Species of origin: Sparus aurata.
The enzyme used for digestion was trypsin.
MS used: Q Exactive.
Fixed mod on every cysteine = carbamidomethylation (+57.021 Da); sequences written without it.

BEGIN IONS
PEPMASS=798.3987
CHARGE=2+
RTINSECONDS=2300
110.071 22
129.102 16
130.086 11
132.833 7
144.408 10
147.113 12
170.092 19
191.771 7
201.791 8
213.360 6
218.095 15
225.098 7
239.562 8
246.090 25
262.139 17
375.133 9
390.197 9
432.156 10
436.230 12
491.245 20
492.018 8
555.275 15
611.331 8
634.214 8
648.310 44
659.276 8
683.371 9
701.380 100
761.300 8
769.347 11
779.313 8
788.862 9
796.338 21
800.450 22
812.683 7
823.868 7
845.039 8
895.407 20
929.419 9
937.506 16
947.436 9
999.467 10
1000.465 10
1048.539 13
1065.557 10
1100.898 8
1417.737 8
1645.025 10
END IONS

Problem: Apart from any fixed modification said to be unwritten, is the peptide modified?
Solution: No, none.

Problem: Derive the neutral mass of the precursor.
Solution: First m/z − 1.00728, then × 2: 1594.783 Da.

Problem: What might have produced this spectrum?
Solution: {"NMEGVQHVPLTQDK": 0.99}

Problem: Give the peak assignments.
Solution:
m/z 110.071: H immonium
m/z 129.102: y(1)-H2O
m/z 130.086: y(1)-NH3
m/z 147.113: y(1)
m/z 218.095: a(2)
m/z 246.090: b(2)
m/z 262.139: y(2)
m/z 375.133: b(3)
m/z 390.197: y(3)
m/z 432.156: b(4)
m/z 491.245: y(4)
m/z 555.275: internal-PLTQD
m/z 611.331: y(11)++
m/z 659.276: b(6)
m/z 683.371: y(6)-H2O
m/z 701.380: y(6)
m/z 779.313: b(7)-NH3
m/z 796.338: b(7)
m/z 800.450: y(7)
m/z 895.407: b(8)
m/z 937.506: y(8)
m/z 1048.539: y(9)-NH3
m/z 1065.557: y(9)

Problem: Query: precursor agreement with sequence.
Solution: By calculation the m/z is 798.3959, which means an error of +3.4 ppm.

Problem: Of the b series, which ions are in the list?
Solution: b2, b3, b4, b6, b7 and b8.

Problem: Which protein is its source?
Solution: Proteasome subunit beta (PSMB1, A0A671U3W2), residues 181 to 194.

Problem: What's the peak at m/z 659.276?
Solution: The identity of the m/z 659.276 peak is b(6): the first 6 residues (NMEGVQ), charge 1+.